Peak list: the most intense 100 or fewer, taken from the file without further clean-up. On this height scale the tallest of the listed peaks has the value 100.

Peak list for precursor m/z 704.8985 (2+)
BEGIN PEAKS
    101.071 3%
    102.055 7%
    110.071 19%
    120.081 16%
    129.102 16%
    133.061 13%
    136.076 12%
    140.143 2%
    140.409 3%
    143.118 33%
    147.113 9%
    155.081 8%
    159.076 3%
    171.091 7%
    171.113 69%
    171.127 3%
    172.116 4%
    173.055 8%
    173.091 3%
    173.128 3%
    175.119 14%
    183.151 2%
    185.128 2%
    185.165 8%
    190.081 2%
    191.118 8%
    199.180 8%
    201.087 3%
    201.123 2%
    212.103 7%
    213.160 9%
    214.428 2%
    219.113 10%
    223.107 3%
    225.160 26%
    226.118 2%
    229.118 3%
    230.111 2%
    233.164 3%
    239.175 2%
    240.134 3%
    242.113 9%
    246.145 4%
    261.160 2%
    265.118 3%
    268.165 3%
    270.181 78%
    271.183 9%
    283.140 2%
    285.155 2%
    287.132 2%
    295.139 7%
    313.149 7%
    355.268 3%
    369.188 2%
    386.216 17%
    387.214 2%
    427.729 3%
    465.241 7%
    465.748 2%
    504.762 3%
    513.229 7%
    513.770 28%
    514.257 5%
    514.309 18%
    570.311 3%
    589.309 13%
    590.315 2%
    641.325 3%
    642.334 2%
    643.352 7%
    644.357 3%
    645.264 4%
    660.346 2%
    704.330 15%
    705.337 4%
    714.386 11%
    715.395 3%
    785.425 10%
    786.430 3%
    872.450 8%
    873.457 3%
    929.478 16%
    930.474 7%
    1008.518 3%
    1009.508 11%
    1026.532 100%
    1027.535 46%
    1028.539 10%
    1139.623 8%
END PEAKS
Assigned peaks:
mz,ion
175.119,y1
386.216,y3
514.309,y4
643.352,y5
714.386,y6
785.425,y7
872.450,y8
929.478,y9
465.241,y9^2
1026.532,y10
513.770,y10^2
1139.623,y11
570.311,y11^2
171.113,b2
270.181,b3
369.188,y3-NH3
427.729,y8-H2O^2
1008.518,y10-H2O
1009.508,y10-NH3
504.762,y10-H2O^2
143.118,a2
155.081,int PG
159.076,int SA
173.091,int AE-CO
185.165,int IV-CO
201.087,int AE
212.103,int PN
213.160,int IV
230.111,int SAA
242.113,int PGS
268.165,int LPG
287.132,int GSAA
313.149,int PGSA
513.229,int PGSAAE
102.055,E immonium
172.116,b2 13C
271.183,b3 13C
644.357,y5 13C
715.395,y6 13C
786.430,y7 13C
873.457,y8 13C
930.474,y9 13C
1027.535,y10 13C
1028.539,y10 13C2
Peptide candidates:
* GIVLPGSAAEKPNR: confident, 99%
Mods: none
Monoisotopic mass: 1407.7834 Da
Precursor mass error: -0.7 ppm
Intensity explained: 69%
Precursor neutral mass: 1407.782 Da

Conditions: Protein digestion was performed with trypsin. Setup: Q Exactive, HCD.